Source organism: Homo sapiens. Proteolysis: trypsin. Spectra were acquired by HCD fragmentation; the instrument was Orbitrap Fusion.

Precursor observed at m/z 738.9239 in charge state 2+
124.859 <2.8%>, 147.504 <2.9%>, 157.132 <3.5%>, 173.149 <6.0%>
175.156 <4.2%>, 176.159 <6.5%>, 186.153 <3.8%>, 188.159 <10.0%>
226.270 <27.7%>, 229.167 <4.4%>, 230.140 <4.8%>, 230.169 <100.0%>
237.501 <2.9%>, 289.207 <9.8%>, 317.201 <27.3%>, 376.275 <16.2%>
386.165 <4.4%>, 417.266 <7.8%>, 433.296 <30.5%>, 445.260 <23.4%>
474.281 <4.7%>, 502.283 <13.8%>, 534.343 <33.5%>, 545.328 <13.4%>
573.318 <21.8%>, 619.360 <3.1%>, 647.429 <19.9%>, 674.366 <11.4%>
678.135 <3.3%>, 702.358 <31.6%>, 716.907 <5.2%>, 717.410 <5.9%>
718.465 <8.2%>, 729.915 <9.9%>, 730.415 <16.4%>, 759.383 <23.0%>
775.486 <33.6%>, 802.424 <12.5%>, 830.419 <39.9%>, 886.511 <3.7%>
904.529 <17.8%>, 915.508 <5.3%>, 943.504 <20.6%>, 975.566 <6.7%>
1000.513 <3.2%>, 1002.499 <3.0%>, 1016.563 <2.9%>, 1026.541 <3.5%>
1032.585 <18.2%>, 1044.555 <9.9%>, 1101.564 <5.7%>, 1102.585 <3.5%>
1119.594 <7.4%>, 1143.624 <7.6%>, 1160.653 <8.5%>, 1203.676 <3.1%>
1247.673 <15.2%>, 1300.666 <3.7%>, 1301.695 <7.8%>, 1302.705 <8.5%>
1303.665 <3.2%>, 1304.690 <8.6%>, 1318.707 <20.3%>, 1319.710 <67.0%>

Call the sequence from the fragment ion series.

From precursor m/z 738.9239 and charge 2+, the neutral mass comes to 1475.833 Da.

y ladder from the C-terminus, baseline water + proton = 19.018:
y1 376.275: +357.257 = K(+229.16)
y2 433.296: +57.021 = G
y3 534.343: +101.047 = T
y4 647.429: +113.086 = L/I
y5 718.465: +71.036 = A
y6 775.486: +57.021 = G
y7 904.529: +129.043 = E
y8 975.566: +71.037 = A
y9 1032.585: +57.019 = G
y10 1160.653: +128.068 = Q
MH+ minus the last y ion: 316.19 = S with the terminal +229.16

b ladder, starting at 1.007 for a proton, read from the N-terminus:
b1 317.201: +316.194 = S with the terminal +229.16
b2 445.260: +128.059 = Q
b3 502.283: +57.023 = G
b4 573.318: +71.035 = A
b5 702.358: +129.040 = E
b6 759.383: +57.025 = G
b7 830.419: +71.036 = A
b8 943.504: +113.085 = L/I
b9 1044.555: +101.051 = T
b10 1101.564: +57.009 = G
Subtract the last b ion from the whole peptide (MH+, less water): 357.27 = K(+229.16)

The matching peptide is (tmt)-SQGAEGALTGK(tmt); 1475.835 Da is its calculated mass. Note that the steps do not separate L from I.

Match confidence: 99%
Fragment annotation:
  376.275 y_1
  433.296 y_2
  534.343 y_3
  647.429 y_4
  718.465 y_5
  775.486 y_6
  904.529 y_7
  975.566 y_8
  1032.585 y_9
  1160.653 y_10
  317.201 b_1
  445.260 b_2
  502.283 b_3
  573.318 b_4
  702.358 b_5
  759.383 b_6
  830.419 b_7
  943.504 b_8
  1044.555 b_9
  1101.564 b_10
  886.511 y_7-H2O
  1143.624 y_10-NH3
  1026.541 b_9-H2O
  289.207 a_1
  417.266 a_2
  474.281 a_3
  674.366 a_5
  802.424 a_7
  915.508 a_8
  729.915 precursor-H2O²⁺
  730.415 precursor-NH3²⁺
  386.165 internal-QGAE
  230.169 intact tag